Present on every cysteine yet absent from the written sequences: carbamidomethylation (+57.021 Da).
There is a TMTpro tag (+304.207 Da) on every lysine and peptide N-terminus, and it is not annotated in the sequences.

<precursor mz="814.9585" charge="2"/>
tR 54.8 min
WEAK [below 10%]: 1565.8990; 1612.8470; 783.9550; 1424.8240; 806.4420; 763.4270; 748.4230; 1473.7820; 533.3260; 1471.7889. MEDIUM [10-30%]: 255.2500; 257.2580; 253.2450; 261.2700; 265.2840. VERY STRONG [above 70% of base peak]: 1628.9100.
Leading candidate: EVTNASSAGGK
Match confidence: weak, 60%
Measured neutral mass: 1627.902 Da
Fragment ions:
| m/z | ion |
|---|---|
| 1628.9100 | precursor |
| 806.4420 | precursor-17^2 |
| 748.4230 | b4 |
| 533.3260 | b2 |

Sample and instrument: The sample under study is from Cricetulus griseus. Experimental condition: run type: fraction series; strain: CHO-K1 GS; material: cells; extract: tryptic peptides, high pH reversed-phase fraction; fraction: fraction 2. Digestion enzyme: trypsin. Tandem mass spectra were obtained on timsTOF Pro.